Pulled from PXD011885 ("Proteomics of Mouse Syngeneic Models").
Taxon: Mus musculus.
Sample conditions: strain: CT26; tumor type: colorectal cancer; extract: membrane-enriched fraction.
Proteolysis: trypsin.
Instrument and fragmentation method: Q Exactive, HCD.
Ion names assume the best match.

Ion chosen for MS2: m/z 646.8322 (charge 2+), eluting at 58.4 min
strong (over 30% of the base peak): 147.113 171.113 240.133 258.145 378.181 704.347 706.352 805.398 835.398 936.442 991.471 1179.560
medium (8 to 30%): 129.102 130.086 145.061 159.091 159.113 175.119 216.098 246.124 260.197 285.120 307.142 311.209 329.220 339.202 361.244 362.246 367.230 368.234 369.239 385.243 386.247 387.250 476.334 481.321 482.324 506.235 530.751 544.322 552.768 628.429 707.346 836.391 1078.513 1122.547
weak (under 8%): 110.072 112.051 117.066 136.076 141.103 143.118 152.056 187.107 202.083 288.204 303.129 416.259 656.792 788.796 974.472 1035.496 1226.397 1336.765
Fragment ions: y8 936.442 | b2 171.113 | y6 706.352 | b3 258.145 | y7 835.398 | y3 378.181 | y11 1179.560 | y1 147.113 | b3-H2O 240.133 | internal GS 145.061 | internal SV-CO 159.113 | y2 307.142 | b4-H2O 339.202 | y1-H2O 129.102 | y10-H2O^2+ 552.768 | y1-NH3 130.086 | y4 506.235 | y10 1122.547 | internal SV 187.107 | y9 1035.496 | a2 143.118 | internal GS-CO 117.066
Likeliest peptide: IGSVTESLQAC(cam)K
Chance of being right: 0.65
Also possible: IGSVTESIQAC(cam)K (prob. 0.35)
Leucine and isoleucine cannot be told apart here.
Observed mass: 1291.650 Da